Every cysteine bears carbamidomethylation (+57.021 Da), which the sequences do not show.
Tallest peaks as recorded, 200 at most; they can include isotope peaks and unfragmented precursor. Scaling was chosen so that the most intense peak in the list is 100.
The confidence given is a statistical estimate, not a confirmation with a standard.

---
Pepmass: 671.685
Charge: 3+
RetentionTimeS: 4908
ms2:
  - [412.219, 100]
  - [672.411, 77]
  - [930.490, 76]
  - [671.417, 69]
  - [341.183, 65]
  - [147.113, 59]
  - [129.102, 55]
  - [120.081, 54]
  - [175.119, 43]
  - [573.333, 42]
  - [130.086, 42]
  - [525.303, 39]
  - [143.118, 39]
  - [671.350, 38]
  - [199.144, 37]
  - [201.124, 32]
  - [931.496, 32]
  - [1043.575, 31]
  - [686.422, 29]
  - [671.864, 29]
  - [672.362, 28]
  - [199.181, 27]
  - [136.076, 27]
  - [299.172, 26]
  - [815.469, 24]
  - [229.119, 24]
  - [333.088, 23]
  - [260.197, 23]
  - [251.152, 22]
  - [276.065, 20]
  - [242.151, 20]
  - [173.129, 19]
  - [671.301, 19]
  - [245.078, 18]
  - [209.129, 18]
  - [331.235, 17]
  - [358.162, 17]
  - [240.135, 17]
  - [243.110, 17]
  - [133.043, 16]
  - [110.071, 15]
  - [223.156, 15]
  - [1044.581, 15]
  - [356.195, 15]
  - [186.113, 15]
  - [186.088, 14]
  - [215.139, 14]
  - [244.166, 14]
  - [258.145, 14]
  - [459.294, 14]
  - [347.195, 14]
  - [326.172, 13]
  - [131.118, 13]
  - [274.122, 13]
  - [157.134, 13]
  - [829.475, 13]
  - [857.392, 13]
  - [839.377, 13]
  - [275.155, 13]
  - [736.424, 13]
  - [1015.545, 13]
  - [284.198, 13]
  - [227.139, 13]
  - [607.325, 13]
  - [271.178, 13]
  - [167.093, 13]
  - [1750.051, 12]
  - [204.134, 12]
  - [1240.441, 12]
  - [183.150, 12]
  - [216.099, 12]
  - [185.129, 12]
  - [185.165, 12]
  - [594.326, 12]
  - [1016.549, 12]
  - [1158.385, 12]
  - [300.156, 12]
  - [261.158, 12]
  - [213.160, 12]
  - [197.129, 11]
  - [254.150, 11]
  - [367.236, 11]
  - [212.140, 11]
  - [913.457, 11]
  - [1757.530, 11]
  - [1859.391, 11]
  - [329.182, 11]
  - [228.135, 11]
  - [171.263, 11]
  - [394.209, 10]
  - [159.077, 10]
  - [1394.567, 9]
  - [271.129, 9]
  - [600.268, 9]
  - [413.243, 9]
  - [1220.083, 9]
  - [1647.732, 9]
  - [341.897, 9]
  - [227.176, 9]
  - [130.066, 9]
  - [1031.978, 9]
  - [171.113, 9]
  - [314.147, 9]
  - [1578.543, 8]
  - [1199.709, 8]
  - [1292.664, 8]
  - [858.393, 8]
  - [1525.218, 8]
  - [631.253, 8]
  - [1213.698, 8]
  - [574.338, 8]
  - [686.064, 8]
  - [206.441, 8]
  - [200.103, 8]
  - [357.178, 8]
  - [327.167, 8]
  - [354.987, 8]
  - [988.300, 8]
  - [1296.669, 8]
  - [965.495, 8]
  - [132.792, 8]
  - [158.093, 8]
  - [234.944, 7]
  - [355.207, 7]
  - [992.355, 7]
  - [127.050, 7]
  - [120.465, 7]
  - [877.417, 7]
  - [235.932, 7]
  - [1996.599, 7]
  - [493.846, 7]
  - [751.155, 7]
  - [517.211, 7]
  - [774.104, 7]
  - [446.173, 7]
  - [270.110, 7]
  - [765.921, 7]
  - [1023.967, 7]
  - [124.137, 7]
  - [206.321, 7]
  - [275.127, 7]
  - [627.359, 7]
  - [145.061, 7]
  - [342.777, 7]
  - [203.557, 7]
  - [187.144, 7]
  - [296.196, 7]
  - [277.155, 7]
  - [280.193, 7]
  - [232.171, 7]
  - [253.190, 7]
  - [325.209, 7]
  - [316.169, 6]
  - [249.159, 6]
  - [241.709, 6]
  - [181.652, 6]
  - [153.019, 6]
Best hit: (ac)-ALNALCDGLIDELNQALK (0.99)
Formula: C86H145N23O30S | Calculated mass: 2012.0248 Da | Matched intensity: 36% | Species: Homo sapiens | Order not shown by the fragments: A1-L2, C6-G8
Ion assignments: 147.11 = y1, 260.20 = y2, 331.24 = y3, 459.29 = y4, 573.33 = y5, 686.42 = y6, 815.47 = y7, 930.49 = y8, 1043.58 = y9, 227.14 = b2, 341.18 = b3, 412.22 = b4, 525.30 = b5, 857.39 = b8, 129.10 = y1-H2O, 130.09 = y1-NH3, 913.46 = y8-NH3, 209.13 = b2-H2O, 394.21 = b4-H2O, 839.38 = b8-H2O, 199.14 = a2, 284.20 = int. GLI, 299.17 = int. LNA, 314.15 = int. NQA, 333.09 = int. CDG, 356.20 = int. LNQ, 357.18 = int. ELN, 358.16 = int. IDE, 446.17 = int. LCDG, 133.04 = imm(C(cam)), 574.34 = y5 isotope, 858.39 = b8 isotope, 931.50 = y8 isotope, 1044.58 = y9 isotope

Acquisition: The sample under study is from Homo sapiens. Sample details: clinical group: histologically normal; time: adult; material: liver; extract: SDS-PAGE gel protein fractionation; method: gel fractionation, LTQ Orbitrap Elite; fraction: 17. For digestion, trypsin was used. Fragmentation type: HCD.